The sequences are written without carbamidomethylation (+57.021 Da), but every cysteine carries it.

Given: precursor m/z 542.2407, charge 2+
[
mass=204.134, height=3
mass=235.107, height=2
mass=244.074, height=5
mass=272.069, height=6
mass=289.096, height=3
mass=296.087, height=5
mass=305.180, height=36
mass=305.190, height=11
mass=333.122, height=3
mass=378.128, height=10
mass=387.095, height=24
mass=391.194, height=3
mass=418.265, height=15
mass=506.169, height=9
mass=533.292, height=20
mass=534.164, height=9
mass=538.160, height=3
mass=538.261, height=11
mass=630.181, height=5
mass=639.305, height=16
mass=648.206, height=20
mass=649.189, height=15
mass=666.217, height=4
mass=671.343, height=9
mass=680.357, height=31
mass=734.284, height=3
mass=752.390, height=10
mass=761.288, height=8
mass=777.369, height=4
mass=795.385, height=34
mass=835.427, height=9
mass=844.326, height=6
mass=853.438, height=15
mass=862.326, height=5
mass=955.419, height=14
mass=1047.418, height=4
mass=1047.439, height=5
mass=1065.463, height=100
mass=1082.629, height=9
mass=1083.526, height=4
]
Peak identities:
y2: 204.134
y3: 305.180
y4: 418.265
y5: 533.292
y6: 680.357
y7: 795.385
y8: 955.419
b2: 289.096
b5: 666.217
y7-H2O: 777.369
b2-NH3: 272.069
b3-NH3: 387.095
b4-NH3: 534.164
b5-H2O: 648.206
b5-NH3: 649.189
b6-H2O: 761.288
int DFD: 378.128
int CDFD: 538.160
Candidate peptides:
  QCDFDITGK: 99%
Error: -3.1 ppm | Share of listed intensity explained: 51% | Taxon: Saccharomyces cerevisiae | Order not shown by the fragments: G8-K9
Apparently also in the isolation window: ACTLTFESR, 2+, precursor 542.76. Ions: b3 333.122, y3 391.194, y4 538.261, y5 639.305, y6 752.390, y7 853.438

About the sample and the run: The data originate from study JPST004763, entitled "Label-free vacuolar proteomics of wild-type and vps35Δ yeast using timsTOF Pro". Derived from Saccharomyces cerevisiae. Conditions of this sample: strain: BY4741; material: isolated vacuoles; genotype: vps35 deletion; time: stationary phase. Protease used: trypsin. Instrument of acquisition: timsTOF Pro.